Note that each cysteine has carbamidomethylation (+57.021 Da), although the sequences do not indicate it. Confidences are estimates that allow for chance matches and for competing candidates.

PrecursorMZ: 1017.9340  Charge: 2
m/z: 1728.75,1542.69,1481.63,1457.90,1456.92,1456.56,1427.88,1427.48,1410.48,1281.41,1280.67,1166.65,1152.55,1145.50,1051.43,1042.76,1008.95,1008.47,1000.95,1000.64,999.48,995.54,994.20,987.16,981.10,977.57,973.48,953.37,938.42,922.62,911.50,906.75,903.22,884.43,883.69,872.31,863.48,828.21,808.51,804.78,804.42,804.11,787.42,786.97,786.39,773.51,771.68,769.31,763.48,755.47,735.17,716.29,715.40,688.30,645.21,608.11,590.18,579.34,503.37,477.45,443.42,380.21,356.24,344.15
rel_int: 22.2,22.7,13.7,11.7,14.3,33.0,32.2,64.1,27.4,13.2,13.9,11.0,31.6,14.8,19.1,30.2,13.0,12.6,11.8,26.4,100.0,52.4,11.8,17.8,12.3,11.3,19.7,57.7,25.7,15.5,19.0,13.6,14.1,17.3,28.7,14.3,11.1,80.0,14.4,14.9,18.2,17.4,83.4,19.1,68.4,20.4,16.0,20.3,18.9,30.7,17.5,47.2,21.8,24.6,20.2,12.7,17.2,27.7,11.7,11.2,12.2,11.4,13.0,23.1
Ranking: {"TYDLDFKTENNDGSQCK": "secure"}
Modifications: only the fixed ones
Calculated monoisotopic mass: 2033.8636 Da
Mass error: -5.0 ppm
Matched intensity: 29%
Marked peaks: 579.34 [y5], 808.51 [y7], 922.62 [y8], 1051.43 [y9], 1152.55 [y10], 1280.67 [y11], 1427.48 [y12], 1542.69 [y13], 828.21 [y14²⁺], 380.21 [b3], 608.11 [b5], 755.47 [b6], 883.69 [b7], 1456.56 [b12], 1728.75 [b15], 590.18 [b5-H2O], 1008.95 [prec-H2O²⁺]

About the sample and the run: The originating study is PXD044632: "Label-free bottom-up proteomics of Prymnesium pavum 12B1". The origin of the sample is Prymnesium parvum. The sample: strain: 12B1; material: lyophilized cell pellet; extract: tryptic peptides (urea/SDS lysate). Proteins were cut into peptides with trypsin. Instrument = Orbitrap Fusion; fragmentation = CID. Expect fragment mass errors of up to 0.5 m/z.